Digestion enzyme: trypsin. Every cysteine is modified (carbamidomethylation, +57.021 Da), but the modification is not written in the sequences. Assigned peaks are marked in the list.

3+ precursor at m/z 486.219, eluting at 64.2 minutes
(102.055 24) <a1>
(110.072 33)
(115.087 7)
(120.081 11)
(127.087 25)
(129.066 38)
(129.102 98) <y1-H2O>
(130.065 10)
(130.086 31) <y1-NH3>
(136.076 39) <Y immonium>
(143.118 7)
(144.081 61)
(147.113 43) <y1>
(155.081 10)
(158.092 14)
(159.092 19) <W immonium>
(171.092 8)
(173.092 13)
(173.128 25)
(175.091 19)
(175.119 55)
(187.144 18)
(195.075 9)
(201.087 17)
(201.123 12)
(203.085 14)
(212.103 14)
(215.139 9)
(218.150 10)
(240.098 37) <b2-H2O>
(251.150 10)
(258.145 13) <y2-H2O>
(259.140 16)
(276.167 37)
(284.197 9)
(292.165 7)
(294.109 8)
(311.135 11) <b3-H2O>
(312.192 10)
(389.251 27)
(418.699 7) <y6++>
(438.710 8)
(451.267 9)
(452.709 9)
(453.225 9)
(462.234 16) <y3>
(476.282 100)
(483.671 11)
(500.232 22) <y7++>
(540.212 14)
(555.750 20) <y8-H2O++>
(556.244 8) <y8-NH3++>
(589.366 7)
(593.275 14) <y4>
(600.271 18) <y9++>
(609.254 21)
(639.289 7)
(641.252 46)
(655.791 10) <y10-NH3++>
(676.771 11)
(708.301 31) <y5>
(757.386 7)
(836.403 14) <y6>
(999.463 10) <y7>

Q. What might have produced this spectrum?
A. EQAEYKDMWEK
Est. probability: 99%
Likely also present: AMLHQEGHM[Oxidation]DDALSLTR, 4+, precursor 485.98. Ions: 175.119 [y1], 203.085 [b2], 276.167 [y2], 389.251 [y3], 453.225 [b4], 476.282 [y4], 589.366 [y5]